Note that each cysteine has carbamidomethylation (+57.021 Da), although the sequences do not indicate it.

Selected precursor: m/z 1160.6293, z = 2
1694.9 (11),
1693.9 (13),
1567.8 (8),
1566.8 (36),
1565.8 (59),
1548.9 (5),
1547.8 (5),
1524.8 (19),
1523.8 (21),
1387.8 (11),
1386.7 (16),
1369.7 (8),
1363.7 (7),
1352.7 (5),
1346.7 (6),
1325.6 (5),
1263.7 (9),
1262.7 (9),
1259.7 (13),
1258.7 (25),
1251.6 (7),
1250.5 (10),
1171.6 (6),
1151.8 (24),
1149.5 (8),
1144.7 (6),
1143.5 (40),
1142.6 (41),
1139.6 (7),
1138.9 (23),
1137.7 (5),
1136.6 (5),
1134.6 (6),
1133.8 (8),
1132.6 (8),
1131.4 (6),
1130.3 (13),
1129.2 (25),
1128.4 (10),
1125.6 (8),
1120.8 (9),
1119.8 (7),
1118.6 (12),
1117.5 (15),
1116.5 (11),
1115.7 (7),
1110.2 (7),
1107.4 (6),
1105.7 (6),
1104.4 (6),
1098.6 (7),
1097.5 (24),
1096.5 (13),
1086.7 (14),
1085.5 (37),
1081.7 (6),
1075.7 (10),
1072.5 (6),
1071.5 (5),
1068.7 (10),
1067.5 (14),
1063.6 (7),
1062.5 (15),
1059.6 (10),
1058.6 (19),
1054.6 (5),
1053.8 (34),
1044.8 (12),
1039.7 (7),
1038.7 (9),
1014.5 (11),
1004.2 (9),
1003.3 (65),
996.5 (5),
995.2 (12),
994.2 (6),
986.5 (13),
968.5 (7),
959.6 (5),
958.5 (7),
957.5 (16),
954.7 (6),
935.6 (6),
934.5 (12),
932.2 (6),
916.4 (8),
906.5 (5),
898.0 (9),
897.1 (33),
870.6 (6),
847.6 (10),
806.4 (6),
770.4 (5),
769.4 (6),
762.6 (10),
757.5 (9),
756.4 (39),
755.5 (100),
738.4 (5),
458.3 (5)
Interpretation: TITPDVGLHQSLTSDPTVAVLR
How sure: confident
Could also be: none close
Calculated monoisotopic mass: 2319.2434 Da
Explained intensity: 55%
Bond coverage: 15 of 21
Residues whose order the peaks leave open: G7-L8, P16-V18, A19-R22
Marked peaks:
y4+: 458.3
y7-NH3+: 738.4
y7+: 755.5
y7+ iso1: 756.4
y14++: 762.6
a8+: 769.4
y16++: 847.6
y8+: 870.6
y17++: 897.1
a9+: 906.5
b9-H2O+: 916.4
b9+: 934.5
b9+ iso1: 935.6
y18++: 954.7
y9+: 957.5
y9+ iso1: 958.5
y19++: 1003.3
y20++: 1053.8
y10+: 1058.6
y10+ iso1: 1059.6
b10+: 1062.5
b10+ iso1: 1063.6
y21++: 1110.2
b11-NH3+: 1132.6
b11+: 1149.5
p-H2O++: 1151.8
y11+: 1171.6
y12+: 1258.7
y12+ iso1: 1259.7
b12+: 1262.7
b12+ iso1: 1263.7
b13-NH3+: 1346.7
b13+: 1363.7
y13-NH3+: 1369.7
y13+: 1386.7
y13+ iso1: 1387.8
y14+: 1523.8
y14+ iso1: 1524.8
b15-H2O+: 1547.8
b15-H2O+ iso1: 1548.9
b15+: 1565.8
b15+ iso1: 1566.8
y16+: 1693.9
y16+ iso1: 1694.9

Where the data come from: Sample details: run type: standard; material: synthetic tryptic peptide pool. Instrument used: Orbitrap Fusion ETD. Fragmentation used: CID. Fragment masses are of low resolution, good to about 0.5 m/z. Origin: chemical peptide synthesis.